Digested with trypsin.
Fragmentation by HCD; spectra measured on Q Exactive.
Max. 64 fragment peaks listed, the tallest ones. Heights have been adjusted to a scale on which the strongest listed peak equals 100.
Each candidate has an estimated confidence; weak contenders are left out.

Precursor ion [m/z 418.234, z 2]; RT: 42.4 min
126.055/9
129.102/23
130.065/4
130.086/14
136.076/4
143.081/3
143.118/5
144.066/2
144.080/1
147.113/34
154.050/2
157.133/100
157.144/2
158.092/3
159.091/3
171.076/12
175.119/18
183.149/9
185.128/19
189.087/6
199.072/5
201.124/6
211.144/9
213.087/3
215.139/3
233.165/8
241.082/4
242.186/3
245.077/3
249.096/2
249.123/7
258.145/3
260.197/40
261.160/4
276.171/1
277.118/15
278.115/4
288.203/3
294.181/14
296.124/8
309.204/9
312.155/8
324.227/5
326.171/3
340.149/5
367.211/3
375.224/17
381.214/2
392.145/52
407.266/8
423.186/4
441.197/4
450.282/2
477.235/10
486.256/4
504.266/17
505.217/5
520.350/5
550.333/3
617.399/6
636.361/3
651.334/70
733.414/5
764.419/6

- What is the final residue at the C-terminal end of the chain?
  Lysine [K].

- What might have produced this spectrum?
  ALFQ[Deamidated]DIK
Chance of being right: 99%

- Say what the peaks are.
  129.102 y1-18; 130.086 y1-17; 147.113 y1; 157.133 a2; 185.128 b2; 233.165 internal LF-28; 242.186 y2-18; 245.077 internal Q[Deamidated]D; 249.123 internal FQ[Deamidated]-28; 260.197 y2; 261.160 internal LF; 277.118 internal FQ[Deamidated]; 326.171 y5^2; 375.224 y3; 392.145 internal FQ[Deamidated]D; 486.256 y4-18; 504.266 y4; 651.334 y5; 764.419 y6